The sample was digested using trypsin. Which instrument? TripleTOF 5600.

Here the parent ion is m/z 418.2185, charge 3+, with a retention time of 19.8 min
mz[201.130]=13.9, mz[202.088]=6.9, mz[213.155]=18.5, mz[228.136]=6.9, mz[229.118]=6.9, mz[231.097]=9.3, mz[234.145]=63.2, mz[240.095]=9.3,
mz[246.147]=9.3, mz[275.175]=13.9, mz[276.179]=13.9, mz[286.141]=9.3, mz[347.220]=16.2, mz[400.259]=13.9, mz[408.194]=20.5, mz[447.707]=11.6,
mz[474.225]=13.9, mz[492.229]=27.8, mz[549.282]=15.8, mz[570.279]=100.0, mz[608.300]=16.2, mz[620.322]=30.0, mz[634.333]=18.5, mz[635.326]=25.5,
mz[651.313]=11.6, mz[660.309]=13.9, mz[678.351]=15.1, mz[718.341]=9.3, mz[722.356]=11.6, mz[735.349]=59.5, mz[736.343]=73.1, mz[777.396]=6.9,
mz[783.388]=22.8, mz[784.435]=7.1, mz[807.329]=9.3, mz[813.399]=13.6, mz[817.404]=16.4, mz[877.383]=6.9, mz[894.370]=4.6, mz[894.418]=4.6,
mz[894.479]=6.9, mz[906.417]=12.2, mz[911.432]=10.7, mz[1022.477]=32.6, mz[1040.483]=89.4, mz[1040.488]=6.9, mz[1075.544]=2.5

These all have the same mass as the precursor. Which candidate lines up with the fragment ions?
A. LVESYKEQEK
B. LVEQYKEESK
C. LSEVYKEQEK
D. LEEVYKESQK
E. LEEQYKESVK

Best fit: B
Count of matched b and y ions: 3 for A, 7 for B, 1 for C, 2 for D and 1 for E.

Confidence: 99%
Assigned peaks: 234.15 = y2; 447.71 = y7-NH3^2; 474.23 = y4-H2O; 492.23 = y4; 570.28 = y9^2; 620.32 = y5; 783.39 = y6; 894.42 = y7-NH3; 911.43 = y7; 1022.48 = y8-H2O; 1040.49 = y8